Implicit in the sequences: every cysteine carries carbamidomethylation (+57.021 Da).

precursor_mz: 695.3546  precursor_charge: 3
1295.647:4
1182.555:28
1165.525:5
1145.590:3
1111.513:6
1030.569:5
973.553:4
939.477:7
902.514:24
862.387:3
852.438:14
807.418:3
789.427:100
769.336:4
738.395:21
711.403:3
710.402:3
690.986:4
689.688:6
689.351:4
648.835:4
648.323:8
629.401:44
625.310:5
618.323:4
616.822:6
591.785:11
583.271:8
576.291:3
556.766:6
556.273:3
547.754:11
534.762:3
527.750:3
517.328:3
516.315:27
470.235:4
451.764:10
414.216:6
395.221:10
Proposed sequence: IYHPNINSN(+0.98)GAICLDILR (confidence 99%)
Molecular formula: C91H146N26O28S
Calculated mass: 2083.0521 Da
Matched intensity: 90%
Backbone bonds with an ion: 11 of 17
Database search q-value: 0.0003
Peak annotations: 395.221 -> y6²⁺; 414.216 -> b3; 451.764 -> y7²⁺; 470.235 -> b8²⁺; 516.315 -> y4; 527.750 -> b9²⁺; 547.754 -> b10-NH3²⁺; 583.271 -> b11-NH3²⁺; 591.785 -> b11²⁺; 616.822 -> y11²⁺; 625.310 -> b5; 629.401 -> y5; 648.323 -> b12²⁺; 689.351 -> precursor-H2O³⁺; 689.688 -> precursor-NH3³⁺; 710.402 -> a6; 738.395 -> b6; 789.427 -> y6; 852.438 -> b7; 902.514 -> y7; 939.477 -> b8; 973.553 -> y8; 1030.569 -> y9; 1111.513 -> b10; 1145.590 -> y10; 1165.525 -> b11-NH3; 1182.555 -> b11; 1295.647 -> b12

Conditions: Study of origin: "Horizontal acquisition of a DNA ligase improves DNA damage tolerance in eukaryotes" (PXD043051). The sample originates from Adineta vaga. Experimental condition: material: whole animal soluble protein extract. The enzyme used for digestion was trypsin. The instrument was timsTOF Pro.